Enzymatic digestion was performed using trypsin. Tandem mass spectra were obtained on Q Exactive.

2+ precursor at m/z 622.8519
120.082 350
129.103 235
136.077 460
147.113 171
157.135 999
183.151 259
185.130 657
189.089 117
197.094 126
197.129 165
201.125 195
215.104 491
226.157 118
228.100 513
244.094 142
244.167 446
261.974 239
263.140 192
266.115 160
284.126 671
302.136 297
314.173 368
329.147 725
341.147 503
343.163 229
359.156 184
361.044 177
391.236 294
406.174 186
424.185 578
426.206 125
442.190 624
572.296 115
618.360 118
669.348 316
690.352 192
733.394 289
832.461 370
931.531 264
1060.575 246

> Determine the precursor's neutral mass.
1243.689 Da, which is the difference m/z − 1.00728 multiplied by 2.

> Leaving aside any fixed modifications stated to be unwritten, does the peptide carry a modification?
Negative.

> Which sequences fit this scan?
{"ALEVVDQVFPK": "99%"}

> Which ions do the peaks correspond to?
[(120.082, "immonium F"), (129.103, "y1-18"), (147.113, "y1"), (157.135, "a2"), (185.130, "b2"), (226.157, "y2-18"), (244.167, "y2"), (314.173, "b3"), (343.163, "internal VDQ"), (391.236, "y3"), (618.360, "y5"), (733.394, "y6"), (832.461, "y7"), (931.531, "y8"), (1060.575, "y9")]

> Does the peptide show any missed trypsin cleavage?
Zero missed sites.